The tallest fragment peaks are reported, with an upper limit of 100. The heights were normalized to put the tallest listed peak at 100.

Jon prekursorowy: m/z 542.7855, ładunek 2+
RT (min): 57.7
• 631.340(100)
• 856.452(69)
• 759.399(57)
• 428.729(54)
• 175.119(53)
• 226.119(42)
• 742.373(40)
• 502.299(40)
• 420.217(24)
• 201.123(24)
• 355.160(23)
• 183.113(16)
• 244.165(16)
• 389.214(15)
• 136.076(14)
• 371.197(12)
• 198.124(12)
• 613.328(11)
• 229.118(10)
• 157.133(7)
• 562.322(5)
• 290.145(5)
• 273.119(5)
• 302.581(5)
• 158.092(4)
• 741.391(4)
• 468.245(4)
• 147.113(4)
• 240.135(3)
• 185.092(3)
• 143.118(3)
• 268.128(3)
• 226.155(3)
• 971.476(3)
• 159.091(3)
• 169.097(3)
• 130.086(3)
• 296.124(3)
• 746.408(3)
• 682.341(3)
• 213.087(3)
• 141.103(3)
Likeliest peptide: LDPQEIVDR
Posterior probability: 99%
Elemental formula: C46H77N13O17; Calculated mass: 1083.5560 Da; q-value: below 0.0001; Protein: glutathione transferase (KK1_041115, A0A151R4Y1); Position in protein: 216-224; Taxon: Cajanus cajan; Precursor neutral mass: 1083.556 Da; Stretches of unproven order: none
Assignments: {"158.092": "y1-NH3", "175.119": "y1", "185.092": "int DP-CO", "198.124": "int PQ-CO", "201.123": "a2", "213.087": "int DP", "226.119": "int PQ", "229.118": "b2", "273.119": "y2-NH3", "290.145": "y2", "355.160": "int PQE", "389.214": "y3", "420.217": "y7-NH3^2", "428.729": "y7^2", "468.245": "int PQEI", "502.299": "y4", "613.328": "y5-H2O", "631.340": "y5", "682.341": "int PQEIVD", "741.391": "y6-H2O", "742.373": "y6-NH3", "759.399": "y6", "856.452": "y7", "971.476": "y8"}

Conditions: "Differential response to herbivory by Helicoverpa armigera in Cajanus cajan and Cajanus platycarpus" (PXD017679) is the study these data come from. Sample: Cajanus cajan. Experimental condition: material: leaf. Digestion of the proteins employed trypsin. MS instrument: Q Exactive HF.